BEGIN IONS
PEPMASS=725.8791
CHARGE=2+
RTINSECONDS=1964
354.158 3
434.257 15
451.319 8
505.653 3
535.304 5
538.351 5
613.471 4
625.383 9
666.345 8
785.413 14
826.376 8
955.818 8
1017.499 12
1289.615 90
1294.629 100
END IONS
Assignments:
y1 +K[TMTpro]	451.319
y2 +S	538.351
y3 +S	625.383
y4 +C[Carbamidomethyl]	785.413
y6 +TM	1017.499
b1 +[TMTpro]-E	434.257
b2 +T	535.304
b3 +M	666.345
b4 +C[Carbamidomethyl]	826.376
Best match: [TMTpro]-ETMC[Carbamidomethyl]SSK[TMTpro] (firm, 99%)
Modified residues: a TMTpro tag on the N-terminus, carbamidomethylation on C4 and a TMTpro tag on K7 | Monoisotopic mass: 1449.7453 Da | Residues the ladder does not order: none

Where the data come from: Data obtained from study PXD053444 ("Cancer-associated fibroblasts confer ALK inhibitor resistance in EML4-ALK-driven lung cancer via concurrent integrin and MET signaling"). Sample source (organism): Homo sapiens. Sample conditions: run type: fraction series; extract: whole proteome (no phospho-enrichment); tmt channels: vehicle (DMSO) or ALK inhibitor (AL1), monoculture or coculture with fibroblasts, 4 replicates each; fraction: 12. The digest was prepared with trypsin. Acquired on Q Exactive.